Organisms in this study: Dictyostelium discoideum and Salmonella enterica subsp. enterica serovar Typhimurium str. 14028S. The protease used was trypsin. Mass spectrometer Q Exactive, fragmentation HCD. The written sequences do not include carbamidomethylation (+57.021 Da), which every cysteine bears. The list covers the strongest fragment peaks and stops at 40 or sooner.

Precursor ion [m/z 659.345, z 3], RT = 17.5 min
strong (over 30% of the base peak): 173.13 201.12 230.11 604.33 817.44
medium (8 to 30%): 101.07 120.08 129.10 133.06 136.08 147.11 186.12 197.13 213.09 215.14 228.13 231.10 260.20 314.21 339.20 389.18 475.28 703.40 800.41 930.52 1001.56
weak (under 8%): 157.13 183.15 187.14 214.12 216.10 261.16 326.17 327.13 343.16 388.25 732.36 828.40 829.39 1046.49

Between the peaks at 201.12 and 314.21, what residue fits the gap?
It works out to 113.09, which fits leucine or isoleucine (L/I) (residue mass 113.08).

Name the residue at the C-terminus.
Lysine (K).

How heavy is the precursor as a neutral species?
The neutral mass is 1975.013 Da, from (m/z − 1.00728) × 3.

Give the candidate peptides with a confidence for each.
SILTETSDQALNVESQLK
Confidence: near certain

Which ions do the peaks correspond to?
147.11 (y1+), 260.20 (y2+), 388.25 (y3+), 475.28 (y4+), 604.33 (y5+), 703.40 (y6+), 817.44 (y7+), 930.52 (y8+), 1001.56 (y9+), 201.12 (b2+), 314.21 (b3+), 1046.49 (b10+), 129.10 (y1-H2O+), 800.41 (y7-NH3+), 829.39 (b8-H2O+), 173.13 (a2+), 186.12 (internal-NV-CO), 187.14 (internal-LT-CO), 197.13 (internal-LT-H2O), 213.09 (internal-TE-H2O), 214.12 (internal-NV), 215.14 (internal-LT), 216.10 (internal-SQ), 228.13 (internal-LN), 231.10 (internal-TE), 343.16 (internal-NVE), 101.07 (Q immonium)

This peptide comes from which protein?
Aspartate aminotransferase, mitochondrial (aatA, Q55F21, Dictyostelium discoideum), residues 286 to 303.

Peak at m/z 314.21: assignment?
m/z 314.21 is identified as b3+, representing the first 3 residues (SIL), charge 1+.

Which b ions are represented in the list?
b2, b3 and b10.

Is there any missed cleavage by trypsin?
No missed sites.